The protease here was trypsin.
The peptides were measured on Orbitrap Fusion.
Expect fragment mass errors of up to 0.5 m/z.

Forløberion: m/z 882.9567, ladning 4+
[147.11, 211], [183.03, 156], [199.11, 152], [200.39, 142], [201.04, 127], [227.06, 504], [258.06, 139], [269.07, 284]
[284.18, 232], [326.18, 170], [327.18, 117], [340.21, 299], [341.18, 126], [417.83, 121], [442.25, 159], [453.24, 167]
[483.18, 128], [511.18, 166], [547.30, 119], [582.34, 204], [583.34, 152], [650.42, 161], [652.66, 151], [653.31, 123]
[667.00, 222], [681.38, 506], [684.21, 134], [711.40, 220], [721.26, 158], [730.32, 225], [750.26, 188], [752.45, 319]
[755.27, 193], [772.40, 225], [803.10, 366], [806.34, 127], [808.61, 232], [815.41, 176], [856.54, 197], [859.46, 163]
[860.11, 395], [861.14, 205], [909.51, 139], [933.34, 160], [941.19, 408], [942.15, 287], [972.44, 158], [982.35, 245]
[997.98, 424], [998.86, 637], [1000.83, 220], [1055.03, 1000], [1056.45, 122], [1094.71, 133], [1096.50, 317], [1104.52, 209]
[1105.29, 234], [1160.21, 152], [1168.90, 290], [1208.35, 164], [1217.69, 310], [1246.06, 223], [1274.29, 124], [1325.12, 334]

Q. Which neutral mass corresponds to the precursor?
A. From (m/z − 1.00728) × 4 we get 3527.798 Da.

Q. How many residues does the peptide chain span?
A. 33 residues.

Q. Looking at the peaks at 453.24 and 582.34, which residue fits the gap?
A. That is a gap of 129.10, so it matches glutamate (E) (residue mass 129.04).

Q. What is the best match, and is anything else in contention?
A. MHAIEVAETGGPEVLNYIERPEPSPGPGEVLIK (99%)

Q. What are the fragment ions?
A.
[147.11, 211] y1, [183.03, 156] ?, [199.11, 152] ?, [200.39, 142] ?, [201.04, 127] ?, [227.06, 504] b4²⁺, [258.06, 139] ?, [269.07, 284] b2
[284.18, 232] ?, [326.18, 170] ?, [327.18, 117] ?, [340.21, 299] b3, [341.18, 126] ?, [417.83, 121] ?, [442.25, 159] ?, [453.24, 167] b4
[483.18, 128] ?, [511.18, 166] ?, [547.30, 119] y11²⁺, [582.34, 204] b5, [583.34, 152] ?, [650.42, 161] ?, [652.66, 151] ?, [653.31, 123] ?
[667.00, 222] ?, [681.38, 506] b6, [684.21, 134] ?, [711.40, 220] b14²⁺, [721.26, 158] ?, [730.32, 225] ?, [750.26, 188] ?, [752.45, 319] b7
[755.27, 193] y7, [772.40, 225] ?, [803.10, 366] y15²⁺, [806.34, 127] ?, [808.61, 232] ?, [815.41, 176] ?, [856.54, 197] ?, [859.46, 163] y16²⁺
[860.11, 395] ?, [861.14, 205] ?, [909.51, 139] y9, [933.34, 160] ?, [941.19, 408] y17²⁺, [942.15, 287] ?, [972.44, 158] ?, [982.35, 245] b9
[997.98, 424] y18²⁺, [998.86, 637] ?, [1000.83, 220] ?, [1055.03, 1000] y19²⁺, [1056.45, 122] ?, [1094.71, 133] ?, [1096.50, 317] b11, [1104.52, 209] y20²⁺
[1105.29, 234] ?, [1160.21, 152] ?, [1168.90, 290] y21²⁺, [1208.35, 164] y22-H2O²⁺, [1217.69, 310] ?, [1246.06, 223] y23²⁺, [1274.29, 124] y24²⁺, [1325.12, 334] y25²⁺

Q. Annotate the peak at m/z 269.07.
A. Assignment for m/z 269.07: b2, i.e. the first 2 residues (MH), charge 1+.

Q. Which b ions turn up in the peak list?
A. b2, b3, b4, b5, b6, b7, b9, b11 and b14.

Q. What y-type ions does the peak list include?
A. y1, y7, y9, y11, y15, y16, y17, y18, y19, y20, y21, y23, y24 and y25.